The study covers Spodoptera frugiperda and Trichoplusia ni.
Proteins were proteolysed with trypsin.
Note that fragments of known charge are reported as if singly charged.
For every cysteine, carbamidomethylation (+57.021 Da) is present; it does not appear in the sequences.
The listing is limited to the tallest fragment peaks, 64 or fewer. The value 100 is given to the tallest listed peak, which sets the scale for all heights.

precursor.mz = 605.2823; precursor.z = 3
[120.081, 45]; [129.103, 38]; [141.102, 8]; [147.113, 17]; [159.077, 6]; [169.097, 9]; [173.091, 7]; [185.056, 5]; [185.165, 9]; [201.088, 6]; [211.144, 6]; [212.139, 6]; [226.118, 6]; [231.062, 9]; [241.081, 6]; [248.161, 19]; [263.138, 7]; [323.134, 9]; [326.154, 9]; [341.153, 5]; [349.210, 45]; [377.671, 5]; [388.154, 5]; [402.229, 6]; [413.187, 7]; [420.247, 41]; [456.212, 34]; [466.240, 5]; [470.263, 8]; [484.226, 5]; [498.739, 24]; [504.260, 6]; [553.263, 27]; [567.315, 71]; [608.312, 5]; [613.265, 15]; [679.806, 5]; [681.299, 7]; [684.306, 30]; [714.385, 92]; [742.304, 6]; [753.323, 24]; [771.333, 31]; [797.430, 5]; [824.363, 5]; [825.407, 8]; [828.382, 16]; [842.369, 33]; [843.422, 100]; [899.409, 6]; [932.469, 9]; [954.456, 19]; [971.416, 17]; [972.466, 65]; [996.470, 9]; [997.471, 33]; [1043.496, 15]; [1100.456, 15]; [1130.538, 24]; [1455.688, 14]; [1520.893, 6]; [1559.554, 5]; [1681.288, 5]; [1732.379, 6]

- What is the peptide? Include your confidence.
  - DDKPPMSAEEFFATTK (99%)

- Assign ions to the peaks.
  120.081: immonium F; 129.103: y1-H2O; 147.113: y1; 159.077: internal SA; 173.091: internal AT; 201.088: internal AE; 231.062: b2; 248.161: y2; 326.154: internal PPM; 349.210: y3; 402.229: y4-H2O; 413.187: internal PPMS; 420.247: y4; 456.212: b4; 484.226: internal PPMSA; 553.263: b5; 567.315: y5; 613.265: internal PPMSAE; 684.306: b6; 714.385: y6; 753.323: b7-H2O; 771.333: b7; 824.363: b8-H2O; 825.407: y7-H2O; 842.369: b8; 843.422: y7; 954.456: y8-H2O; 971.416: b9; 972.466: y8; 1043.496: y9; 1100.456: b10; 1130.538: y10; 1455.688: y13

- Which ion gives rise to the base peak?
  m/z 843.422 is due to y7, that is, the last 7 residues (EFFATTK), charge 1+.

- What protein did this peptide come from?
  non-specific protein-tyrosine kinase (LOC113495638, A0A7E5VPK7, Trichoplusia ni), residues 1133 to 1148.

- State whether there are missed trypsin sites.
  No missed cleavages.

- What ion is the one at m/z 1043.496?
  That's y9 at m/z 1043.496, in other words the last 9 residues (AEEFFATTK), charge 1+.